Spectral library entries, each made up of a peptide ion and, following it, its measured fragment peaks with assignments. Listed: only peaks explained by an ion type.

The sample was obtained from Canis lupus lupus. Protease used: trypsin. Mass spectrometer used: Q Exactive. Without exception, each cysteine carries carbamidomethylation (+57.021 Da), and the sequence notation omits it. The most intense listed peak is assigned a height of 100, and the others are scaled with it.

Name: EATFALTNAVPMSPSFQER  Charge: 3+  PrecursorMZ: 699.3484
```
• (1078.495,100) [y9]
• (763.371,24) [y6]
• (850.402,24) [y7]
• (981.441,12) [y8]
• (919.447,11) [b9]
• (201.105,10) [internal PM-CO]
• (901.438,10) [b9-H2O]
• (539.752,10) [y9²⁺]
• (502.228,9) [b5-H2O]
• (229.099,9) [internal PM]
• (482.222,7) [y8-H2O²⁺]
• (316.131,7) [internal PMS]
• (431.190,5) [b4-H2O]
• (716.358,5) [b7-H2O]
• (615.314,5) [b6-H2O]
• (830.403,4) [b8-H2O]
• (287.133,4) [y2-NH3]
• (1061.474,4) [y9-NH3]
• (175.118,4) [y1]
• (666.314,4) [y5]
• (400.216,4) [internal ALTN]
• (633.322,4) [b6]
• (284.123,3) [b3-H2O]
• (173.091,3) [a2]
• (520.239,3) [b5]
• (382.192,3) [y6²⁺]
```
Reliability: 0.90

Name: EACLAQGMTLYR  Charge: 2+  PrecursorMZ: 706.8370
```
• (939.466,100) [y8]
• (868.431,72) [y7]
• (740.373,60) [y6]
• (343.106,54) [b3-H2O]
• (133.043,44) [imm C(cam)]
• (1052.547,42) [y9]
• (361.116,38) [b3]
• (246.126,20) [internal CL-CO]
• (175.118,20) [y1]
• (552.313,14) [y4]
• (456.190,12) [b4-H2O]
• (1212.584,12) [y10]
• (851.404,12) [y7-NH3]
• (345.157,11) [internal ACL]
• (274.120,11) [internal CL]
• (922.438,10) [y8-NH3]
• (173.091,10) [a2]
• (338.180,9) [y2]
• (683.352,9) [y5]
• (201.086,8) [b2]
• (183.076,7) [b2-H2O]
• (136.075,7) [imm Y]
• (200.102,7) [internal AQ]
• (101.071,6) [imm Q]
• (102.055,6) [a1]
• (451.266,6) [y3]
```
Reliability: 0.99

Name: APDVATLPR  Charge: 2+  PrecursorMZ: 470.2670
```
• (70.066,100) [imm P]
• (557.340,65) [y5]
• (771.434,56) [y7]
• (213.086,40) [internal PD]
• (434.747,35) [y8²⁺]
• (656.408,34) [y6]
• (284.123,30) [b3]
• (141.102,27) [a2]
• (486.302,27) [y4]
• (86.097,25) [imm L/I]
• (312.155,15) [internal PDV]
• (355.196,13) [a4]
• (72.081,12) [imm V]
• (255.145,11) [y2-NH3]
• (169.096,11) [b2]
• (272.171,11) [y2]
• (383.191,10) [b4]
• (185.091,10) [internal PD-CO]
• (175.118,8) [y1]
• (868.482,6) [y8]
• (385.253,6) [y3]
• (753.425,3) [y7-H2O]
• (425.739,3) [y8-H2O²⁺]
• (74.060,3) [imm T]
• (266.113,3) [b3-H2O]
• (88.039,3) [imm D]
• (158.092,2) [y1-NH3]
```
Reliability: 0.99

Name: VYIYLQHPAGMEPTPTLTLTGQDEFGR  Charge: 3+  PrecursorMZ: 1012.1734
```
• (909.403,100) [y8]
• (1123.533,71) [y10]
• (808.354,65) [y7]
• (1434.721,61) [y13]
• (1402.678,60) [b12]
• (1022.488,48) [y9]
• (263.137,38) [b2]
• (1600.777,30) [b14]
• (917.486,25) [b7]
• (235.143,23) [a2]
• (1236.608,22) [y11]
• (717.859,22) [y13²⁺]
• (1582.766,20) [b14-H2O]
• (376.221,18) [b3]
• (1632.819,17) [y15]
• (623.271,16) [y5]
• (508.247,15) [y4]
• (751.335,15) [y6]
• (379.204,14) [y3]
• (1273.638,13) [b11]
• (1337.676,11) [y12]
• (708.852,10) [y13-H2O²⁺]
• (413.240,10) [internal TPTL]
• (2118.010,9) [y20]
• (1105.533,9) [y10-H2O]
• (1321.636,9) [y24-NH3²⁺]
• (277.153,8) [internal YI]
• (232.140,7) [y2]
• (539.286,6) [b4]
• (652.363,6) [b5]
• (440.214,6) [internal YIY]
• (816.904,6) [y15²⁺]
• (1085.572,6) [b9]
• (542.273,6) [internal YLQH]
• (780.433,5) [b6]
• (526.322,5) [internal PTLTL]
• (768.375,5) [y14²⁺]
• (397.210,5) [internal PTPT]
• (215.139,5) [internal TL]
```
Reliability: 0.99